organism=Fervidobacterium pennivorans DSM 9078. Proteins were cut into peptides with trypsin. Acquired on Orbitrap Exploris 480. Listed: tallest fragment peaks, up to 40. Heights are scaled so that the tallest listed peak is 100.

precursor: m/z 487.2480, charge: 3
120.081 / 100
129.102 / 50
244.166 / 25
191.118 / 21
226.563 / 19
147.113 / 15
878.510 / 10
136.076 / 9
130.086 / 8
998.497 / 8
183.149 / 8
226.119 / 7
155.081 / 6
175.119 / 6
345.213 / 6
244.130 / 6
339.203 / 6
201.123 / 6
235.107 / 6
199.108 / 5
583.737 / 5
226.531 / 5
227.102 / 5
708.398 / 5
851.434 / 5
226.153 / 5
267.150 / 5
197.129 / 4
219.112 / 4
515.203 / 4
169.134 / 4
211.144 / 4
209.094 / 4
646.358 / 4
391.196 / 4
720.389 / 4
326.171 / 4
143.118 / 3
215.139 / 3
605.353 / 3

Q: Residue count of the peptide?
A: It contains 12 residues.

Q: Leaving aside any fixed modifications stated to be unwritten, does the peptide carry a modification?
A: Negative.

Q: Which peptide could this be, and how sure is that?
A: AFDKFMDLFTPK
Estimated probability: 99%

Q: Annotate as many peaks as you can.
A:
y1: 147.11
y2: 244.17
y3: 345.21
y6: 720.39
y7: 851.43
y8: 998.50
b2: 219.11
y1-H2O: 129.10
y1-NH3: 130.09
y2-H2O: 226.15
a2: 191.12
internal TP: 199.11
internal DK: 244.13
internal FDK: 391.20
imm(F): 120.08

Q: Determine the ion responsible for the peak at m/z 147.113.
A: You are looking at y1 at m/z 147.113, which corresponds to the last residue (K), charge 1+.